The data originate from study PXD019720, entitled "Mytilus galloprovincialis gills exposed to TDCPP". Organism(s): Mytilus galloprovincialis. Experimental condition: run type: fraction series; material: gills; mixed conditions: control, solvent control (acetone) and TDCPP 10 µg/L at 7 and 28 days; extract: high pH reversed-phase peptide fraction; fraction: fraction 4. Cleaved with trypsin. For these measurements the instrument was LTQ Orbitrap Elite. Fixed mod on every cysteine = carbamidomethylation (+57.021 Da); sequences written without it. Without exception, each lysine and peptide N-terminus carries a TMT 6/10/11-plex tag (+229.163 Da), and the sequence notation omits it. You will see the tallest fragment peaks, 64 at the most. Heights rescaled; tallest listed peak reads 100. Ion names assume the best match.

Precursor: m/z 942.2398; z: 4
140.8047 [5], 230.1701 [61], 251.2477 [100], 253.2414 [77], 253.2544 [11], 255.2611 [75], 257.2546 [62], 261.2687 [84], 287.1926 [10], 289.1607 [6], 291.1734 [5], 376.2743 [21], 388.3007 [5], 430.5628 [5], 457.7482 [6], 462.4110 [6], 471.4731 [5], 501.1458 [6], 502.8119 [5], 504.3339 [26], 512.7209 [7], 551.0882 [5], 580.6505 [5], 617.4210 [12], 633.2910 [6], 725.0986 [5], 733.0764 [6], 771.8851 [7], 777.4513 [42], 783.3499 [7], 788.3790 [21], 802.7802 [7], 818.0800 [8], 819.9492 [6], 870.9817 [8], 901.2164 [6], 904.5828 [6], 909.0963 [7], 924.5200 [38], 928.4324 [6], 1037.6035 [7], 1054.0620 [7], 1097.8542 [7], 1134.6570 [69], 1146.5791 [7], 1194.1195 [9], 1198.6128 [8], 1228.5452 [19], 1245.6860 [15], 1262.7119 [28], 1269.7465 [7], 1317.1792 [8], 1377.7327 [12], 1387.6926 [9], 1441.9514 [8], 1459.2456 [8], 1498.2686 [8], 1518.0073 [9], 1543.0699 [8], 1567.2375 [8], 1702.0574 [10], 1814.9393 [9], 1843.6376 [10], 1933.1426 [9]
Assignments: {"cleaved tag": 230.17, "b1": 287.19, "y1": 376.27, "y2": 504.33, "y3": 617.42, "y4": 777.45, "b6": 788.38, "y5": 924.52, "y6": 1037.60, "y7": 1134.66, "b10-NH3": 1228.55, "y8-NH3": 1245.69, "y8": 1262.71, "y9": 1377.73}
Shortlist:
#1 GPGMTDRGEDLVSEETAGKDQPLFCLQK - 90%
Theoretical neutral mass: 3764.9322 Da
Mass error: -0.6 ppm
Explained intensity: 35%
Order taken from the database: P2-D6, R7-K19